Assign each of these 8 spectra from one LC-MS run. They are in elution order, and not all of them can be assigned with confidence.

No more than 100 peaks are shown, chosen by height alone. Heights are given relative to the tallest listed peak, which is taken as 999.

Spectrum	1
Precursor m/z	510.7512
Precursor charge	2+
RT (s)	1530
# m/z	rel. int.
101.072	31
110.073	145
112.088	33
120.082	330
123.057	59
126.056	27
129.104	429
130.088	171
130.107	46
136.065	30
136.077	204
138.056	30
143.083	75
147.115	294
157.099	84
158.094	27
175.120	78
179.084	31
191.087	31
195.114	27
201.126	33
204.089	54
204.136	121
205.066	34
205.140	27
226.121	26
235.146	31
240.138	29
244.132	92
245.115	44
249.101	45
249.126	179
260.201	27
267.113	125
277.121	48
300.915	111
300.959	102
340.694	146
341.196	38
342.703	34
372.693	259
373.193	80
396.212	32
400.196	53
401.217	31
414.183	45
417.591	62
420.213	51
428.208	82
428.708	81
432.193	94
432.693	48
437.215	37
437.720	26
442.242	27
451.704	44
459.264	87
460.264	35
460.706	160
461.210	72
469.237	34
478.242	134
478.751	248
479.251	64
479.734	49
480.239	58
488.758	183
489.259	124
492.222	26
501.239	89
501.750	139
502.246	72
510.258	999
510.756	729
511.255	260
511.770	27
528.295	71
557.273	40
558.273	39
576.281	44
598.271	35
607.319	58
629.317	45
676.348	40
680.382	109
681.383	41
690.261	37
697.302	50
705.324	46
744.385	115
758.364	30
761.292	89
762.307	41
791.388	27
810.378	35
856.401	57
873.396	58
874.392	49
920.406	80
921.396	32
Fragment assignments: 147.115 y1 | 260.201 y2 | 607.319 y5 | 744.385 y6 | 372.693 y6 2+ | 437.215 y7 2+ | 277.121 b2 | 414.183 b3 | 690.261 b5 | 761.292 b6 | 129.104 y1-H2O | 130.088 y1-NH3 | 460.264 y4-H2O | 680.382 y6-CH4SO | 340.694 y6-CH4SO 2+ | 856.401 y7-NH3 | 428.208 y7-H2O 2+ | 697.302 b6-CH4SO | 249.126 a2 | 478.751 p-CH4SO 2+ | 501.750 p-H2O 2+ | 461.210 int. EM[+15.9949]AI | 110.073 imm(H) | 120.082 imm(F) | 130.107 y1-H2O M+1 | 341.196 y6-CH4SO 2+ M+1 | 373.193 y6 2+ M+1 | 428.708 y7-H2O 2+ M+1 | 437.720 y7 2+ M+1 | 479.251 p-CH4SO 2+ M+1 | 681.383 y6-CH4SO M+1
First choice: FEHEM[+15.9949]AIK
Reliability: 0.70
Alternatives: FEHEMSIK, probability 0.25

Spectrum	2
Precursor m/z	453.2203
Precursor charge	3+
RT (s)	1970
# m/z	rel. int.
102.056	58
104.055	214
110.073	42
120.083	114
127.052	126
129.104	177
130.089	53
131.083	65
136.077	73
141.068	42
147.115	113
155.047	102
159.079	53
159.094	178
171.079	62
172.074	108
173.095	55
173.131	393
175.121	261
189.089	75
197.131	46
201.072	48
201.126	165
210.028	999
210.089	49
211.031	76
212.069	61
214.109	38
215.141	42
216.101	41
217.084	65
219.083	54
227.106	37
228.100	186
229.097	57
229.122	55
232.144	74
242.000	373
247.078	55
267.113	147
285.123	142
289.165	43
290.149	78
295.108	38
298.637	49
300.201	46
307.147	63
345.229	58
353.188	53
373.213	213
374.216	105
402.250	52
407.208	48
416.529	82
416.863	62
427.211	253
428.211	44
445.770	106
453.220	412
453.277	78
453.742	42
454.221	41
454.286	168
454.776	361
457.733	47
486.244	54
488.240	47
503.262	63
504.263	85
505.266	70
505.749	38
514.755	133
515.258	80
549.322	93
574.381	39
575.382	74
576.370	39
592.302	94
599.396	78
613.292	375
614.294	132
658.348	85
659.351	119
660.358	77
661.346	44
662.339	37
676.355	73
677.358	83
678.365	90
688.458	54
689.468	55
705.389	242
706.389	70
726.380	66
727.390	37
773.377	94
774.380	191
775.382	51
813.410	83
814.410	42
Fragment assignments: 175.121 y1 | 290.149 y2 | 427.211 y3 | 214.109 y3 2+ | 613.292 y4 | 307.147 y4 2+ | 726.380 y5 | 813.410 y6 | 407.208 y6 2+ | 457.733 y7 2+ | 486.244 y8 2+ | 514.755 y9 2+ | 172.074 b2 | 229.097 b3 | 298.637 y4-NH3 2+ | 505.749 y9-H2O 2+ | 155.047 b2-NH3 | 212.069 b3-NH3 | 453.220 p 3+ | 216.101 int. GTG | 110.073 imm(H) | 159.094 imm(W) | 428.211 y3 M+1 | 515.258 y9 2+ M+1 | 614.294 y4 M+1 | 727.390 y5 M+1 | 814.410 y6 M+1
First choice: GNGTGGTSIWHDR
Reliability: 0.99
Calculated mass: 1356.6171 Da
Likely interfering peptide: MDGIDPEK (2+, m/z 452.71): 147.115 y1 | 247.078 b2 | 373.213 y3 | 488.240 y4 | 658.348 y6 | 773.377 y7

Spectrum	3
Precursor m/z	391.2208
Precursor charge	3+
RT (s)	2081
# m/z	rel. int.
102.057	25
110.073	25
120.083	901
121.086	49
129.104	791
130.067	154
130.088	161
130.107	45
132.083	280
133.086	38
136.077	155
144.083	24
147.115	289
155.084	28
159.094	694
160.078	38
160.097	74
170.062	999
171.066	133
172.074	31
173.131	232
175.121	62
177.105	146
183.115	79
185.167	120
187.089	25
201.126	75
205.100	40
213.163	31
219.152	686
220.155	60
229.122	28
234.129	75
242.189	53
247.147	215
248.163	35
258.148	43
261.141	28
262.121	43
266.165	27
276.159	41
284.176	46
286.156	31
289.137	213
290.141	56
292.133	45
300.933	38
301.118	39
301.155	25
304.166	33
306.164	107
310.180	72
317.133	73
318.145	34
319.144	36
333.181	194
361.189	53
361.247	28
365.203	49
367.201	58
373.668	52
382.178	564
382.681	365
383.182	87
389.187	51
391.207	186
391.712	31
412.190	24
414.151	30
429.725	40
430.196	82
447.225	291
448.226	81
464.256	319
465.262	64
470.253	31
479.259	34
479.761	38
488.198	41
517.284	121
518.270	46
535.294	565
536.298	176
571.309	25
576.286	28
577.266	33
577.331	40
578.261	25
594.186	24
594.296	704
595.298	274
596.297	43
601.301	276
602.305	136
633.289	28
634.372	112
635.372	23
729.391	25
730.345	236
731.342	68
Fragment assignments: 175.121 y1 | 518.270 y4 | 633.289 y5 | 730.345 y6 | 429.725 y7 2+ | 201.126 b2 | 183.115 b2-H2O | 173.131 a2 | 731.342 y6 M+1
First choice: TVLKPDDLDR
Reliability: 0.90
Calculated mass: 1170.6245 Da

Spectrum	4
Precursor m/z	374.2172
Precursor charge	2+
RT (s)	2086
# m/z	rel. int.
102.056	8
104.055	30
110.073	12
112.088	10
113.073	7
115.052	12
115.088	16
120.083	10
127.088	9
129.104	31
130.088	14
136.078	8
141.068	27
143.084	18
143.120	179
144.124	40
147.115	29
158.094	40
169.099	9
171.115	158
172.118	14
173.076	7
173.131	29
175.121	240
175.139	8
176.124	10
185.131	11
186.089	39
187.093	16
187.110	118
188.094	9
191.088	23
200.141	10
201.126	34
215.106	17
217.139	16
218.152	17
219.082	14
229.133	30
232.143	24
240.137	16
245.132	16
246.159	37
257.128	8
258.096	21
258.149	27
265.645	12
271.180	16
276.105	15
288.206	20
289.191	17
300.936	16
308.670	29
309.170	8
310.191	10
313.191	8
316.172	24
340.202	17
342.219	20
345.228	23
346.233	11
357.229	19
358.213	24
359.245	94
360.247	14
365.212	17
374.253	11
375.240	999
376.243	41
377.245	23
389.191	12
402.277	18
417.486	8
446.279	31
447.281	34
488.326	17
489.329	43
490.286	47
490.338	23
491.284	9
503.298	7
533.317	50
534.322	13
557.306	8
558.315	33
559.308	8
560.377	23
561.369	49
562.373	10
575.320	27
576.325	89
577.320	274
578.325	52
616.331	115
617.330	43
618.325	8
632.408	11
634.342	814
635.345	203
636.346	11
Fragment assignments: 175.121 y1 | 246.159 y2 | 359.245 y3 | 490.286 y4 | 577.320 y5 | 634.342 y6 | 171.115 b2 | 258.149 b3 | 389.191 b4 | 158.094 y1-NH3 | 229.133 y2-NH3 | 342.219 y3-NH3 | 559.308 y5-H2O | 616.331 y6-H2O | 308.670 y6-H2O 2+ | 240.137 b3-H2O | 143.120 a2 | 365.212 p-H2O 2+ | 185.131 int. LA | 191.088 int. SM-CO | 219.082 int. SM | 258.096 int. GSM-H2O | 276.105 int. GSM | 316.172 int. MLA | 104.055 imm(M) | 112.088 imm(R-NH3) | 144.124 a2 M+1 | 172.118 b2 M+1 | 176.124 y1 M+1 | 309.170 y6-H2O 2+ M+1 | 360.247 y3 M+1 | 578.325 y5 M+1 | 617.330 y6-H2O M+1 | 635.345 y6 M+1 | 636.346 y6 M+2
First choice: IGSMLAR
Reliability: 0.99
Calculated mass: 746.4109 Da
Likely interfering peptide: GGAALSIR (2+, m/z 372.73): 115.052 b2 | 186.089 b3 | 257.128 b4 | 288.206 y2 | 375.240 y3 | 488.326 y4

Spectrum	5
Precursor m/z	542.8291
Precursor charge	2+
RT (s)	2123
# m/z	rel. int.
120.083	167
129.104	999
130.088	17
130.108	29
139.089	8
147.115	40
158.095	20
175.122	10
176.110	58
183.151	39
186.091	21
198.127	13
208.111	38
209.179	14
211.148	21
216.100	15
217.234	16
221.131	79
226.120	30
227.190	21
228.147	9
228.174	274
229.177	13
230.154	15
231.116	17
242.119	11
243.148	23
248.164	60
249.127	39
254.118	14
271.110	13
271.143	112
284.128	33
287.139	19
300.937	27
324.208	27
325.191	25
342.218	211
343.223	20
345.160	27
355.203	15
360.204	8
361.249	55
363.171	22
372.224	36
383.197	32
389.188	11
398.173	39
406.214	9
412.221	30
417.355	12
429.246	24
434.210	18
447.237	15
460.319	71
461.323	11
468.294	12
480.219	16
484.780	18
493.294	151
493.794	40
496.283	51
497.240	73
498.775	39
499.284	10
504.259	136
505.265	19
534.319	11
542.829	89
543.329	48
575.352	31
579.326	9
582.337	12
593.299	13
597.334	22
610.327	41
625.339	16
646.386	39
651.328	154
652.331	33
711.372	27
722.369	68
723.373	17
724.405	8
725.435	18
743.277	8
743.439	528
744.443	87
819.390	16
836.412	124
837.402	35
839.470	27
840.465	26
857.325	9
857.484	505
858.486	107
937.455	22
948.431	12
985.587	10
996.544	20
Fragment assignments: 147.115 y1 | 248.164 y2 | 361.249 y3 | 460.319 y4 | 575.352 y5 | 646.386 y6 | 743.439 y7 | 372.224 y7 2+ | 857.484 y8 | 429.246 y8 2+ | 985.587 y9 | 493.294 y9 2+ | 228.174 b2 | 342.218 b3 | 625.339 b6 | 724.405 b7 | 129.104 y1-H2O | 130.088 y1-NH3 | 230.154 y2-H2O | 725.435 y7-H2O | 839.470 y8-H2O | 484.780 y9-NH3 2+ | 211.148 b2-NH3 | 324.208 b3-H2O | 325.191 b3-NH3 | 534.319 p-NH3 2+ | 542.829 p 2+ | 243.148 int. KN | 284.128 int. PAD | 383.197 int. PADV | 398.173 int. NPAD | 496.283 int. PADVL | 597.334 int. PADVLT | 130.108 y1-H2O M+1 | 229.177 b2 M+1 | 343.223 b3 M+1 | 461.323 y4 M+1 | 493.794 y9 2+ M+1 | 543.329 p 2+ M+1 | 744.443 y7 M+1 | 858.486 y8 M+1
First choice: VKNPADVLTK
Reliability: 0.99
Calculated mass: 1083.6288 Da
Protein: 30S ribosomal protein S1 (rpsA, A0AB35G0T7)
Residues: 234-243
Organism: Leuconostoc gelidum
Likely interfering peptide: FTNAFGSNAR (2+, m/z 542.77): 175.122 y1 | 249.127 b2 | 360.204 y3 | 363.171 b3 | 434.210 b4 | 447.237 y4 | 504.259 y5 | 651.328 y6 | 722.369 y7 | 836.412 y8 | 937.455 y9

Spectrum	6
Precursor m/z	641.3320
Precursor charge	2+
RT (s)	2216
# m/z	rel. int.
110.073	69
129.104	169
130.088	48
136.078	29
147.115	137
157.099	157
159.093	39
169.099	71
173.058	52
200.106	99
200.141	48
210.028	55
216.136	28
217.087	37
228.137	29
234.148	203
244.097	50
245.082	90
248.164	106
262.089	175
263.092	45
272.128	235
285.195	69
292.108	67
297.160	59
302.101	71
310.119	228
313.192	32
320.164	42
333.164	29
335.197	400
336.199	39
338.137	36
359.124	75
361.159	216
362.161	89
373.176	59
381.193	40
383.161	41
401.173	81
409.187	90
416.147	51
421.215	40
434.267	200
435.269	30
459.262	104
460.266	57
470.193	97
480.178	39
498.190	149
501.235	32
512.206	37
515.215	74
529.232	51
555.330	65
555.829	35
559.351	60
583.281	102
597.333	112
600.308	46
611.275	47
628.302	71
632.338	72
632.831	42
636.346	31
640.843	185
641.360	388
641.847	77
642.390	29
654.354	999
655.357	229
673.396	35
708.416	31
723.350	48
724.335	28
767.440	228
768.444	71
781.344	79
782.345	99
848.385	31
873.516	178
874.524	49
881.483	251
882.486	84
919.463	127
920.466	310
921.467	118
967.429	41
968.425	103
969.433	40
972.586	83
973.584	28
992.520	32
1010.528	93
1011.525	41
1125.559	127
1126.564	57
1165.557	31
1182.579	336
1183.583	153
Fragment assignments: 147.115 y1 | 234.148 y2 | 335.197 y3 | 434.267 y4 | 597.333 y5 | 654.354 y6 | 767.440 y7 | 881.483 y8 | 1010.528 y9 | 1125.559 y10 | 1182.579 y11 | 157.099 b2 | 272.128 b3 | 401.173 b4 | 515.215 b5 | 628.302 b6 | 848.385 b8 | 130.088 y1-NH3 | 216.136 y2-H2O | 636.346 y6-H2O | 992.520 y9-H2O | 1165.557 y11-NH3 | 583.281 y11-NH3 2+ | 383.161 b4-H2O | 498.190 b5-NH3 | 611.275 b6-NH3 | 129.104 a2 | 373.176 a4 | 600.308 a6 | 173.058 int. GD | 200.141 int. NI-CO | 217.087 int. DE-CO | 228.137 int. NI | 244.097 int. EN | 245.082 int. DE | 302.101 int. GDE | 320.164 int. GYV | 359.124 int. DEN | 416.147 int. GDEN | 421.215 int. GYVT | 136.078 imm(Y) | 336.199 y3 M+1 | 435.269 y4 M+1 | 655.357 y6 M+1 | 768.444 y7 M+1 | 882.486 y8 M+1 | 1011.525 y9 M+1 | 1126.564 y10 M+1 | 1183.583 y11 M+1
First choice: VGDENIGYVTSK
Reliability: 0.90
Calculated mass: 1280.6248 Da
Protein: DUF2207 domain-containing protein (KII88_09395, A0AB35G2D5)
Residues: 100-111
Organism: Leuconostoc gelidum

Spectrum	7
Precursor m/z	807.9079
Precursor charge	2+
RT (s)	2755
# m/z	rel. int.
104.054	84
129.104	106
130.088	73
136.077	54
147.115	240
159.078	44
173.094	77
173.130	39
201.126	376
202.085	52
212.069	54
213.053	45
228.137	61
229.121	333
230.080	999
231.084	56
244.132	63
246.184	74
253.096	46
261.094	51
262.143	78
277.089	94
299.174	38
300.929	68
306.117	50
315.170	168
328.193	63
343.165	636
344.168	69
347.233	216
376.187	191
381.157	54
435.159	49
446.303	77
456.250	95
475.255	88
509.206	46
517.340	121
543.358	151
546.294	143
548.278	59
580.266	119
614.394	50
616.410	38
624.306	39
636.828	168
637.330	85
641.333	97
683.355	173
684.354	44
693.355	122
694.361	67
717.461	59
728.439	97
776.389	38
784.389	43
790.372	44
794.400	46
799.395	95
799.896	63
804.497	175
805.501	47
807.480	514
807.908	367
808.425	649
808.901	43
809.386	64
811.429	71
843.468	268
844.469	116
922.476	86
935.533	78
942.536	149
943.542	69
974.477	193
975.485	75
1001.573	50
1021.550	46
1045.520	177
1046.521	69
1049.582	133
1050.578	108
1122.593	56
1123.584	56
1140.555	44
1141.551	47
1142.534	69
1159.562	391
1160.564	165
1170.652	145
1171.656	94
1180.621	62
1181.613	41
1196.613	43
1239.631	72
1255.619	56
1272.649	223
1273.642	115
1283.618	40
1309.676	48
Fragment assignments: 147.115 y1 | 262.143 y2 | 376.187 y3 | 475.255 y4 | 546.294 y5 | 683.355 y6 | 974.477 y8 | 1045.520 y9 | 1159.562 y10 | 1272.649 y11 | 636.828 y11 2+ | 230.080 b2 | 343.165 b3 | 456.250 b4 | 641.333 b6 | 1140.555 b10 | 1239.631 b11 | 129.104 y1-H2O | 130.088 y1-NH3 | 244.132 y2-H2O | 1141.551 y10-H2O | 1142.534 y10-NH3 | 1255.619 y11-NH3 | 212.069 b2-H2O | 213.053 b2-NH3 | 624.306 b6-NH3 | 202.085 a2 | 315.170 a3 | 799.395 p-NH3 2+ | 807.908 p 2+ | 228.137 int. NI | 299.174 int. LNA | 136.077 imm(Y) | 231.084 b2 M+1 | 344.168 b3 M+1 | 637.330 y11 2+ M+1 | 684.354 y6 M+1 | 799.896 p-NH3 2+ M+1 | 975.485 y8 M+1 | 1046.521 y9 M+1 | 1160.564 y10 M+1 | 1273.642 y11 M+1
First choice: DNILNAYQHAVNDK
Reliability: 0.99
Calculated mass: 1613.7798 Da
Protein: S-adenosylmethionine:tRNA ribosyltransferase-isomerase (queA, A0A9Q3SZ86)
Residues: 326-339
Organism: Leuconostoc gasicomitatum
Likely interfering peptide: TAATFTVIDGQQAYK (2+, m/z 807.42): 173.094 b2 | 694.361 y6 | 809.386 y7 | 922.476 y8 | 1122.593 y10

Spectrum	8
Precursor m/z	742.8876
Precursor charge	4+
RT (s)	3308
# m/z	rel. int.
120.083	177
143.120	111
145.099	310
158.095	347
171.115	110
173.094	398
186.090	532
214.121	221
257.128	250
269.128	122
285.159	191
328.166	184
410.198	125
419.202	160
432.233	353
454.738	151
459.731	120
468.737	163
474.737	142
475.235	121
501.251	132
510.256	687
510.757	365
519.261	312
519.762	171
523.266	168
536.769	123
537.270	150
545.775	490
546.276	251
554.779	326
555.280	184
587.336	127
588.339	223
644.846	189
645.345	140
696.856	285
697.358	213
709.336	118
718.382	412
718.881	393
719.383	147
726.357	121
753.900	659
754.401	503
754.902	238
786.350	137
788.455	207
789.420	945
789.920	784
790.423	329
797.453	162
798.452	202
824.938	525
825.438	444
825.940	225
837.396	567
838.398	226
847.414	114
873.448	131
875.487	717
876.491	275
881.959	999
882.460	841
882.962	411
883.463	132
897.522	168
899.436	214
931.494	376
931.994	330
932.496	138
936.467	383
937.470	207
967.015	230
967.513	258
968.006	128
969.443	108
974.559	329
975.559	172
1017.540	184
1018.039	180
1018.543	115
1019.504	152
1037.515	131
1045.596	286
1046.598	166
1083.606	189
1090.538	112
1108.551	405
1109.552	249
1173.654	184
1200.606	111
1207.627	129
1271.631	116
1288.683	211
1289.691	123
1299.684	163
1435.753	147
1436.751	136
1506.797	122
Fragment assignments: 432.233 y4 | 588.339 y5 | 788.455 y7 | 875.487 y8 | 974.559 y9 | 1045.596 y10 | 1173.654 y11 | 587.336 y11 2+ | 1288.683 y12 | 644.846 y12 2+ | 1435.753 y13 | 718.382 y13 2+ | 1506.797 y14 | 753.900 y14 2+ | 789.420 y15 2+ | 824.938 y16 2+ | 881.959 y17 2+ | 931.494 y18 2+ | 967.015 y19 2+ | 1017.540 y20 2+ | 173.094 b2 | 523.266 b6 | 873.448 y17-NH3 2+ | 269.128 b4-H2O | 410.198 b9-NH3 2+ | 459.731 b10-NH3 2+ | 1019.504 b11-NH3 | 510.256 b11-NH3 2+ | 1090.538 b12-NH3 | 545.775 b12-NH3 2+ | 145.099 a2 | 143.120 int. AV-CO | 158.095 int. NA-CO | 171.115 int. AV | 186.090 int. NA | 214.121 int. VN | 257.128 int. NAA | 285.159 int. AVN | 328.166 int. NAAA | 120.083 imm(F) | 510.757 b11-NH3 2+ M+1 | 546.276 b12-NH3 2+ M+1 | 645.345 y12 2+ M+1 | 718.881 y13 2+ M+1 | 719.383 y13 2+ M+2 | 754.401 y14 2+ M+1 | 754.902 y14 2+ M+2 | 789.920 y15 2+ M+1 | 790.423 y15 2+ M+2 | 825.438 y16 2+ M+1 | 825.940 y16 2+ M+2 | 876.491 y8 M+1 | 882.460 y17 2+ M+1 | 882.962 y17 2+ M+2 | 883.463 y17 2+ M+3 | 931.994 y18 2+ M+1 | 932.496 y18 2+ M+2 | 967.513 y19 2+ M+1 | 968.006 y19 2+ M+2 | 975.559 y9 M+1 | 1018.039 y20 2+ M+1 | 1018.543 y20 2+ M+2 | 1046.598 y10 M+1 | 1289.691 y12 M+1 | 1436.751 y13 M+1
First choice: ATGGVHNAQVTAVNAAAFDQAVSSLRPMGK
Reliability: 0.90
Calculated mass: 2967.4985 Da

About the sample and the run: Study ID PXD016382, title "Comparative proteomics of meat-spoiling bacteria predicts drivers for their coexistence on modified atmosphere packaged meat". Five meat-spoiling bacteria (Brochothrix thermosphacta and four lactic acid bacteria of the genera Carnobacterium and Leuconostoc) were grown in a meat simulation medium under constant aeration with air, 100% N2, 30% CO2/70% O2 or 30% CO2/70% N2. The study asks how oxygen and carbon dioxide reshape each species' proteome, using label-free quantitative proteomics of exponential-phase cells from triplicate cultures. Experimental condition: material: bacterial cells; medium: meat simulation medium; time: exponential growth phase. Protein digestion was performed with trypsin. Fragment spectra were generated by HCD and measured on Q Exactive HF-X.